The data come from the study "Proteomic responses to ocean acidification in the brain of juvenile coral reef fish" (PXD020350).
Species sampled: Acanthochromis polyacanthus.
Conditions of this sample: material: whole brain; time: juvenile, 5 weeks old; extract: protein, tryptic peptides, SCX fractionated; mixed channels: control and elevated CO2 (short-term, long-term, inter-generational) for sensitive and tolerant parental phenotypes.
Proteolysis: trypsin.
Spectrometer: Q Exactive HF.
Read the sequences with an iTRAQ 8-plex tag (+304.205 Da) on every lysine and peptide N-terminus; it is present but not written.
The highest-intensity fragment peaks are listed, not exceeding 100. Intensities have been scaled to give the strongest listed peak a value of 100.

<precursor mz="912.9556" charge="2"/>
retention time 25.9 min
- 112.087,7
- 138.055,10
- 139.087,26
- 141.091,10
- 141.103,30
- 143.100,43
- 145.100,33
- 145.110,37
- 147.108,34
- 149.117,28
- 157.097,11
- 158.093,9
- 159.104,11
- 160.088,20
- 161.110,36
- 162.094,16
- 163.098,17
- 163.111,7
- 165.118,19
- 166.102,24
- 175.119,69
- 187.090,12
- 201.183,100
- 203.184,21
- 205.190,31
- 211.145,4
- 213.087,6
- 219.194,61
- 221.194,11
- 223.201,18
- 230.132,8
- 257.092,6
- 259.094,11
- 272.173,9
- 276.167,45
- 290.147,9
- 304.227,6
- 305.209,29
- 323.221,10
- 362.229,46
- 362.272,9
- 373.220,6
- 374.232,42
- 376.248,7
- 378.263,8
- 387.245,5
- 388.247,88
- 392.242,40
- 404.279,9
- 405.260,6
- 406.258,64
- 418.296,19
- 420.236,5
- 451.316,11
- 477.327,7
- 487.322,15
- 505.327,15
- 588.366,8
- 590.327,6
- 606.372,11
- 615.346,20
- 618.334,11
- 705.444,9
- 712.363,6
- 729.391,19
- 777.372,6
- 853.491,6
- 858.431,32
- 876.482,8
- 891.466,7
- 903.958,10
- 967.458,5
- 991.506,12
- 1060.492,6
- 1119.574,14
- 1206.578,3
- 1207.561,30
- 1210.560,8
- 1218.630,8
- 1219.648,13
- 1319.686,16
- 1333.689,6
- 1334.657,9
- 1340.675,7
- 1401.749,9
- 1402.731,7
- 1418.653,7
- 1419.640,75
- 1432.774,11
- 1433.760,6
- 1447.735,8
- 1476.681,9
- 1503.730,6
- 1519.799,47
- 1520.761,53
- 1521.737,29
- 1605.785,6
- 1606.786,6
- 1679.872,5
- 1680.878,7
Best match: TPDFSN[Deamidated]ENPLETR
Reliability: 0.98
Mods: deamidation on N6; Molecular formula: C71[13C]7H121N20[15N]O29; Share of listed intensity explained: 22%; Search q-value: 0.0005; From protein: Sodium/potassium-transporting ATPase subunit alpha (A0A3Q1FJ71); Protein positions: 225-237; Measured neutral mass: 1823.897 Da
Fragment assignments: 112.087 (imm R-NH3), 158.093 (y1-NH3), 175.119 (y1), 276.167 (y2), 378.263 (a1), 406.258 (b1), 615.346 (y5), 618.334 (b3), 712.363 (y6-NH3), 729.391 (y6), 858.431 (y7), 967.458 (b6), 1060.492 (y9), 1207.561 (y10), 1210.560 (b8), 1419.640 (y12)